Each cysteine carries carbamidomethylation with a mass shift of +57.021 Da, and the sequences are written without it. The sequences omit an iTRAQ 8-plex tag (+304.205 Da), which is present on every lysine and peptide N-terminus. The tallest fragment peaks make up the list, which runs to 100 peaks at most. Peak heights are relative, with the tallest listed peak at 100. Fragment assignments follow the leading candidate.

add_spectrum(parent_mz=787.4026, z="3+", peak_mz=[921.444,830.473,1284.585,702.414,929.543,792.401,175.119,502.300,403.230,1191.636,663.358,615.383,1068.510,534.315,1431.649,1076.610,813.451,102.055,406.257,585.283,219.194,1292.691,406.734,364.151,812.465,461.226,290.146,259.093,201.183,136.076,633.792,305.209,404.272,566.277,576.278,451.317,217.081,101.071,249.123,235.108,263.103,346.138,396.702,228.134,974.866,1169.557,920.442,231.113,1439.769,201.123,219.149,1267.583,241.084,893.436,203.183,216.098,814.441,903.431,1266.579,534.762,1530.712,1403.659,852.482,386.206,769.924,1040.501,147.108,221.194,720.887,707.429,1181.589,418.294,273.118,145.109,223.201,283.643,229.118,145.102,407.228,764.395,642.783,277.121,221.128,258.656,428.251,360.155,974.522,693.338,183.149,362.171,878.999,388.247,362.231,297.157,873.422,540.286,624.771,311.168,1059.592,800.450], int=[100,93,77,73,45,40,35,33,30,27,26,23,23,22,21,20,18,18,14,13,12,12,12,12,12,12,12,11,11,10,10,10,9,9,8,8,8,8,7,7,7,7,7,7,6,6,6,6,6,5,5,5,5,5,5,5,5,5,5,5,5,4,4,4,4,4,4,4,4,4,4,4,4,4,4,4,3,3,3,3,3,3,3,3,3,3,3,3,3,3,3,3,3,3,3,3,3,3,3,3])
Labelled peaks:
175.119: y1 +R
290.146: y2 +D
403.230: y3 +L
502.300: y4 +V
615.383: y5 +L
702.414: y6 +S
830.473: y7 +Q
929.543: y8 +V
1076.610: y9 +F
1191.636: y10 +D
1292.691: y11 +T
1439.769: y12 +F
406.257: b1 +T
534.315: b2 +Q
663.358: b3 +E
792.401: b4 +E
921.444: b5 +E
1068.510: b6 +F
1169.557: b7 +T
1284.585: b8 +D
1431.649: b9 +F
1530.712: b10 +V
273.118: y2-NH3
386.206: y3-NH3
812.465: y7-H2O
813.451: y7-NH3
406.734: y7-H2O²⁺
407.228: y7-NH3²⁺
1059.592: y9-NH3
903.431: b5-H2O
1266.579: b8-H2O
1267.583: b8-NH3
1403.659: a9
201.123: SL internal
216.098: QS internal
217.081: TD internal
221.128: FT-CO internal
228.134: VQ internal
229.118: LD internal
231.113: FT-H2O internal
235.108: DF-CO internal
241.084: EE-H2O internal
249.123: FT internal
259.093: EE internal
263.103: DF internal
346.138: FTD-H2O internal
362.171: DFV internal
364.151: FTD internal
428.251: VQSL internal
101.071: Imm-Q
102.055: Imm-E
What it could be:
- TQEEEFTDFVQSLVLDR, very high
Modified residues: only the fixed ones
Bonds covered: 16 of 16
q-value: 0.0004
Measured neutral mass: 2359.186 Da

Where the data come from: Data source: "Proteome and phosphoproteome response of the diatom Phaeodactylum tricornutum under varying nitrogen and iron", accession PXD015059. The sample is from Phaeodactylum tricornutum. The sample: material: cells. enzyme=trypsin. Mass spectrometer used: LTQ Orbitrap Velos.